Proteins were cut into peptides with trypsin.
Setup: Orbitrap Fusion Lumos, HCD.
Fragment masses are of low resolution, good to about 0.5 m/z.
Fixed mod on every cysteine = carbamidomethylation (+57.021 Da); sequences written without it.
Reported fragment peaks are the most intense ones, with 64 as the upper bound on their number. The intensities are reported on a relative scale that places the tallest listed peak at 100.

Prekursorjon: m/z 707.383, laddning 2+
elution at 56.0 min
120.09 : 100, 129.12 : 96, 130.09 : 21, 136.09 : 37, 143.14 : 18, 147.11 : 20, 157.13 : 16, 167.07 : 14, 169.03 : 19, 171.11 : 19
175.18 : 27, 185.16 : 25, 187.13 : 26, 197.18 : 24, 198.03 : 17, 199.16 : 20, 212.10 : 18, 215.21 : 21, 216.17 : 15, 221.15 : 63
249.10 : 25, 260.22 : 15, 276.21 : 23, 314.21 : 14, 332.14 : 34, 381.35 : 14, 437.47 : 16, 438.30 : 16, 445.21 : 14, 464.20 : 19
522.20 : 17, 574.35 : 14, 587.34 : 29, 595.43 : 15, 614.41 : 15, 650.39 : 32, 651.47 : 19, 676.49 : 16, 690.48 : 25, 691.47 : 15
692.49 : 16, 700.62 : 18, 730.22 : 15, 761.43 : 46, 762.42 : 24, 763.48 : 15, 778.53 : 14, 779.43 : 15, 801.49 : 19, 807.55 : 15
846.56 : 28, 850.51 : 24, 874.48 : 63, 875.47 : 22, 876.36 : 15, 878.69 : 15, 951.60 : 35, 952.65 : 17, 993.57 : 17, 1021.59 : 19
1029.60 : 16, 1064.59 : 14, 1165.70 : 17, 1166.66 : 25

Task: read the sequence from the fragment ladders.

The precursor's neutral mass is 1412.751 Da, given m/z 707.383 and charge 2+.

y series, C-terminal residue first, counted from water plus a proton (19.018):
y1 147.11: +128.09 = K/Q
y2 260.22: +113.11 = L/I
y4 522.20: +261.98 = a gap that fits D + F, or D + M(+15.99), or M + M, or V + Y (order open)
y5 650.39: +128.19 = K/Q
y6 779.43: +129.04 = E
y7 850.51: +71.08 = A
y8 951.60: +101.09 = T
y9 1064.59: +112.99 = L/I
y10 1165.70: +101.11 = T
Final y -> MH+: 248.06 = a gap that fits F + T, or M(+15.99) + T (order open)

Sequence with mass gaps: [248.06]TLTAE(K/Q)[261.98]L(K/Q). Any L could be I.

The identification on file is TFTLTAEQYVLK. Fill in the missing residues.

TF weighs 248.116, for the gap of 248.06.
YV weighs 262.132, for the gap of 261.98.
Whole peptide: calculated 1412.755 Da, measured 1412.751.

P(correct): 99%
Fragment annotation: 120.09 Imm-F, 129.12 y1-H2O, 221.15 a2, 874.48 b8-H2O, 136.09 Imm-Y, 951.60 y8, 332.14 b3-H2O, 650.39 y5, 249.10 b2, 850.51 y7, 875.47 b8-H2O isotope, 147.11 y1, 952.65 y8 isotope, 1165.70 y10, 522.20 y4, 260.22 y2, 779.43 y6, 1064.59 y9, 445.21 b4-H2O